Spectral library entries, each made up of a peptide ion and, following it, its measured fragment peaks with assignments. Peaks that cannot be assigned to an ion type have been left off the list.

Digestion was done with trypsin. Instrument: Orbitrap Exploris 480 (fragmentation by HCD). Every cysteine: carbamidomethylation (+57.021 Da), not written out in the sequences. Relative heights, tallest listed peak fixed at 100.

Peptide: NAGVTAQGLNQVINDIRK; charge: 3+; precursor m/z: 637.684
101.071 [23] (Q immonium);
129.102 [28] (y1-H2O);
147.112 [14] (y1);
158.092 [80] (a2);
173.093 [9] (internal TA);
185.164 [54] (internal VI-CO);
186.087 [100] (b2);
213.159 [18] (internal VI);
243.108 [57] (b3);
258.145 [11] (internal GVT);
314.181 [11] (y5-H2O++);
342.175 [12] (b4);
416.297 [19] (y3);
635.373 [12] (y11++);
645.368 [18] (y5);
690.883 [15] (y12-NH3++);
699.395 [19] (y12++);
734.916 [21] (y13++);
758.451 [34] (y6);
785.440 [47] (y14++);
857.521 [18] (y7);
863.485 [37] (y16++);
985.574 [12] (y8);
1099.623 [21] (y9);
1269.731 [20] (y11)
ID confidence: 0.99

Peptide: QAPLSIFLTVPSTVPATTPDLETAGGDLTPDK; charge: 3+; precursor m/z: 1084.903
147.113 [8] (y1);
169.097 [12] (internal AP);
185.092 [13] (internal PS);
200.103 [11] (b2);
252.133 [16] (internal PAT-H2O);
268.129 [43] (internal PST-H2O);
270.145 [19] (internal PAT);
286.139 [12] (internal PST);
359.192 [60] (y3);
371.194 [11] (internal PATT);
385.208 [20] (internal TVPS);
460.237 [16] (y4);
592.343 [7] (b6-H2O);
610.355 [10] (b6);
714.845 [11] (y14++);
715.348 [11] (y14++ iso1);
745.370 [8] (y7);
757.424 [10] (b7);
802.393 [26] (y8);
870.510 [16] (b8);
873.437 [12] (y9);
899.940 [31] (y18++);
953.551 [23] (b9-H2O);
954.534 [15] (b9-NH3);
1052.613 [71] (b10-H2O);
1070.636 [36] (b10);
1103.521 [13] (y11);
1216.614 [9] (y12);
1428.685 [100] (y14);
1436.815 [16] (b14-H2O);
1454.826 [8] (b14);
1529.731 [10] (y15);
1530.738 [11] (y15 iso1);
1630.783 [9] (y16);
1780.875 [8] (y18-H2O);
1781.856 [8] (y18-NH3);
1798.881 [68] (y18)
ID confidence: 0.99

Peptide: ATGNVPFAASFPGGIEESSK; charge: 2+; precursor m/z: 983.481
120.081 [10] (F immonium);
129.102 [3] (y1-H2O);
147.113 [2] (y1);
172.071 [4] (internal GN);
173.092 [6] (b2);
217.133 [3] (internal PF-CO);
245.127 [4] (internal PF);
271.140 [3] (internal GNV);
273.118 [4] (internal TGN);
316.163 [7] (a4);
321.177 [2] (y3);
344.153 [20] (b4);
372.187 [5] (internal TGNV);
387.202 [6] (internal PFAA);
415.229 [22] (a5);
425.214 [8] (b5-H2O);
426.197 [20] (b5-NH3);
443.224 [36] (b5);
450.221 [3] (y4);
474.232 [3] (internal PFAAS);
579.258 [4] (y5);
621.302 [3] (internal PFAASF);
687.349 [2] (b7);
758.381 [5] (b8);
762.370 [13] (y15++);
829.414 [4] (b9);
885.434 [3] (y9-H2O);
897.428 [3] (y18++);
903.439 [51] (y9);
1045.497 [3] (b11-H2O);
1050.507 [13] (y10);
1063.526 [3] (b11);
1137.537 [21] (y11);
1208.578 [20] (y12);
1279.615 [12] (y13);
1426.687 [5] (y14);
1505.734 [3] (y15-H2O);
1523.734 [100] (y15)
ID confidence: 0.99

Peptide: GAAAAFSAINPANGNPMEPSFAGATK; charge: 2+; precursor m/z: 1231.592
200.103 [5] (b3);
248.160 [8] (y2);
271.138 [11] (b4);
342.177 [14] (b5);
376.216 [14] (y4);
447.258 [13] (y5);
461.250 [4] (a6);
489.244 [11] (b6);
531.255 [7] (internal PSFAGA);
558.269 [6] (b7-H2O);
576.278 [9] (b7);
594.328 [4] (y6);
629.301 [13] (b8-H2O);
647.313 [22] (b8);
732.403 [5] (a9);
742.387 [10] (b9-H2O);
760.401 [23] (b9);
761.396 [10] (y8-NH3);
778.408 [100] (y8);
856.425 [6] (b10-H2O);
857.410 [4] (b10-NH3);
874.434 [13] (b10);
907.457 [13] (y9);
1025.514 [3] (b12-NH3);
1042.521 [6] (b12);
1117.521 [4] (y11-H2O);
1135.544 [54] (y11);
1213.597 [6] (b14);
1249.578 [7] (y12);
1306.604 [18] (y13);
1310.609 [6] (b15-NH3);
1327.647 [3] (b15);
1420.643 [10] (y14);
1491.688 [5] (y15);
1571.707 [7] (y16-NH3);
1588.743 [70] (y16);
1667.751 [6] (b18-NH3);
1684.786 [6] (b18);
1685.773 [8] (y17-NH3);
1702.792 [38] (y17);
1815.872 [9] (y18);
1886.925 [6] (y19);
1973.901 [6] (y20)
ID confidence: 0.99

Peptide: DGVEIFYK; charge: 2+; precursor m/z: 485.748
102.055 [12] (E immonium);
120.081 [33] (F immonium);
129.102 [56] (y1-H2O);
130.086 [26] (y1-NH3);
136.076 [28] (Y immonium);
145.061 [14] (a2);
147.112 [42] (y1);
173.055 [31] (b2);
244.129 [17] (a3);
272.123 [16] (b3);
310.175 [47] (y2);
457.242 [37] (y3);
570.325 [35] (y4);
681.358 [24] (y5-H2O);
699.371 [100] (y5);
798.441 [12] (y6)
ID confidence: 0.99

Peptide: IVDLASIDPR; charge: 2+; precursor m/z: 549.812
175.119 [31] (y1);
185.165 [58] (a2);
213.159 [19] (b2);
272.171 [100] (y2);
328.186 [29] (b3);
587.314 [14] (y5);
658.353 [26] (y6);
771.442 [24] (y7);
886.462 [46] (y8);
985.522 [15] (y9)
ID confidence: 0.99